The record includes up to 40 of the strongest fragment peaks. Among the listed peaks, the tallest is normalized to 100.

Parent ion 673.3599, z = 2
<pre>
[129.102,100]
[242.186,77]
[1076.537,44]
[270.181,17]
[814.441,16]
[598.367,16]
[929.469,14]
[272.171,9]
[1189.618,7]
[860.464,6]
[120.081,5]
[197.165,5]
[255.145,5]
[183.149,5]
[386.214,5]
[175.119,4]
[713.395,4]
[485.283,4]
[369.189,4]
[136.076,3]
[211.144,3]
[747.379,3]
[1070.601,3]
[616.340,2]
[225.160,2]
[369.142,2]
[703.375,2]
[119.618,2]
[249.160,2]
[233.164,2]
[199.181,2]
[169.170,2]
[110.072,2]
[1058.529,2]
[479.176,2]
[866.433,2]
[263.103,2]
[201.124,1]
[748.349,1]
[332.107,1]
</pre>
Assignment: (cam)-VLFDTDLVNPR
ID confidence: 80%
Other candidates: none close
Precursor neutral mass: 1344.705 Da
Identified fragments: 120.081 [imm F], 129.102 [a1], 175.119 [y1], 242.186 [a2], 255.145 [y2-NH3], 263.103 [internal FD], 270.181 [b2], 272.171 [y2], 332.107 [internal DTD], 369.189 [y3-NH3], 386.214 [y3], 479.176 [internal FDTD], 485.283 [y4], 598.367 [y5], 713.395 [y6], 748.349 [b6], 814.441 [y7], 929.469 [y8], 1058.529 [y9-H2O], 1076.537 [y9], 1189.618 [y10]

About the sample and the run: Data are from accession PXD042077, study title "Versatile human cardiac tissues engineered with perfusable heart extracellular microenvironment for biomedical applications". This one is from Sus scrofa domesticus. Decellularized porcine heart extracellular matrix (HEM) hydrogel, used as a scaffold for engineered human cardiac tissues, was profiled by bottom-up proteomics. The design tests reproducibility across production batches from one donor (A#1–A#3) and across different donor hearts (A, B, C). Recorded for this sample: material: decellularized heart extracellular matrix hydrogel. The proteins were cleaved with trypsin. Measured on Q Exactive HF (HCD).